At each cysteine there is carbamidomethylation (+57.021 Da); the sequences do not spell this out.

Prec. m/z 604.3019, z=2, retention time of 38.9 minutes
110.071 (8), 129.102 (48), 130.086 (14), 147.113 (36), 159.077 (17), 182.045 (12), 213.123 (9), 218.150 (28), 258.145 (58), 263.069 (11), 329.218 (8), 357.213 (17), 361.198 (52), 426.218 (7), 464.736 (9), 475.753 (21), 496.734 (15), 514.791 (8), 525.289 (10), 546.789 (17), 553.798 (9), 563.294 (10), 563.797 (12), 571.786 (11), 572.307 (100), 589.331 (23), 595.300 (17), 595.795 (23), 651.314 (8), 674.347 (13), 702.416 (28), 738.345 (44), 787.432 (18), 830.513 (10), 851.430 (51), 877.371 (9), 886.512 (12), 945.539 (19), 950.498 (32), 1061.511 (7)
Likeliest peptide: DM(+15.99)DKLSNGLAK (high)
Monoisotopic mass: 1206.5914 Da
Error: -1.8 ppm
Bond coverage: 8 of 10
Residues the ladder does not order: S6-G8
Peak labels:
110.071 8 n/a
129.102 48 y1-H2O
130.086 14 y1-NH3
147.113 36 y1
159.077 17 n/a
182.045 12 n/a
213.123 9 n/a
218.150 28 y2
258.145 58 n/a
263.069 11 b2
329.218 8 internal KLS
357.213 17 n/a
361.198 52 n/a
426.218 7 n/a
464.736 9 n/a
475.753 21 n/a
496.734 15 n/a
514.791 8 y10-CH4SO++
525.289 10 n/a
546.789 17 y10++
553.798 9 n/a
563.294 10 n/a
563.797 12 n/a
571.786 11 n/a
572.307 100 y6-NH3
589.331 23 y6
595.300 17 prec-H2O++
595.795 23 prec-NH3++
651.314 8 n/a
674.347 13 n/a
702.416 28 y7
738.345 44 n/a
787.432 18 n/a
830.513 10 y8
851.430 51 n/a
877.371 9 b8
886.512 12 n/a
945.539 19 y9
950.498 32 n/a
1061.511 7 n/a
Likely interfering peptide: TGVVLSNKM(+15.99)DK, 2+, precursor 604.32. Ions: b2 159.077, b3 258.145, b4 357.213, y5 651.314, y6 738.345, y7 851.430, y8 950.498

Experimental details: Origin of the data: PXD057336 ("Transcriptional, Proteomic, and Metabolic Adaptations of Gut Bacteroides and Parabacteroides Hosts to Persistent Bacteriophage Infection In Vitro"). Proteins were proteolysed with trypsin. Instrument: Orbitrap Exploris 480 (fragmentation by HCD).